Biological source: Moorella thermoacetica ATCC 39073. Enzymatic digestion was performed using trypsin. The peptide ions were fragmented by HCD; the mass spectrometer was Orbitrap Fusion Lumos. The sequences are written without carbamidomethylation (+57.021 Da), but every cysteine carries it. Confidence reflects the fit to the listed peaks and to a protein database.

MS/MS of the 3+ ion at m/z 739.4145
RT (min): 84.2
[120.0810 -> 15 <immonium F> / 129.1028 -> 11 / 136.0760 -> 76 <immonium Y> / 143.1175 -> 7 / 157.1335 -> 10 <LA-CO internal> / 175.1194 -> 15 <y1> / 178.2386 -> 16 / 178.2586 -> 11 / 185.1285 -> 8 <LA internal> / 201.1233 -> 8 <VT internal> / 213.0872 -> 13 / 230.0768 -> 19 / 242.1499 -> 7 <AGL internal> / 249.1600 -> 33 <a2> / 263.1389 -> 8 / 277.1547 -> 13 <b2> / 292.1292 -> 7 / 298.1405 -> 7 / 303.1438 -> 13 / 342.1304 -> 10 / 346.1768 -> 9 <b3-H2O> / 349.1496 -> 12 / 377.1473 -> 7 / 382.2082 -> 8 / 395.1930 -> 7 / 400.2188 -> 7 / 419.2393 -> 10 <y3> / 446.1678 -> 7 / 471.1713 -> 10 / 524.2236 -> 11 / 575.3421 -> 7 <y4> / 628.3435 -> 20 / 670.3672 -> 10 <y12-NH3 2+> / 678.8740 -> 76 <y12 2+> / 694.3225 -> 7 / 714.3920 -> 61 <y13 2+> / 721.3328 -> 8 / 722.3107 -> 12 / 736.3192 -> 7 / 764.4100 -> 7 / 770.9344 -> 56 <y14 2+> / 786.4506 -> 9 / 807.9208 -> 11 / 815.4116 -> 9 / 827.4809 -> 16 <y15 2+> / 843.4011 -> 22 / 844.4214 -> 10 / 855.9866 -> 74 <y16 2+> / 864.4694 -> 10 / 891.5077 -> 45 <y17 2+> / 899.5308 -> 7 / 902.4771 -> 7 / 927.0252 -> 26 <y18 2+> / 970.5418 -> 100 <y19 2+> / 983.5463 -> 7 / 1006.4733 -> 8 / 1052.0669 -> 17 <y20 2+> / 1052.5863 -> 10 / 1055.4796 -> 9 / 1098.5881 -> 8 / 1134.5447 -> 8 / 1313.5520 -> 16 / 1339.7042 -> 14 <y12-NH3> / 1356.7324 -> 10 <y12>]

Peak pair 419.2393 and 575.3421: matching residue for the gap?
With a residue mass of 156.1011, arginine (R) matches the gap of 156.1028.

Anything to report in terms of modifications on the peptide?
Negative.

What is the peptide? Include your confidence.
* IYSAAGLLAPGQGLVTERPFR [0.99]

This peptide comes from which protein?
Mg chelatase-related protein (Moth_1022, Q2RJQ3), residues 251 to 271 (not unique: other genes encoding it, 1).

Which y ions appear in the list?
y1, y3, y4, y12, y13, y14, y15, y16, y17, y18, y19 and y20.

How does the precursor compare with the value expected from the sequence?
Error +4.7 ppm vs. calculated m/z 739.4111.

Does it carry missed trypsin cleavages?
There are none.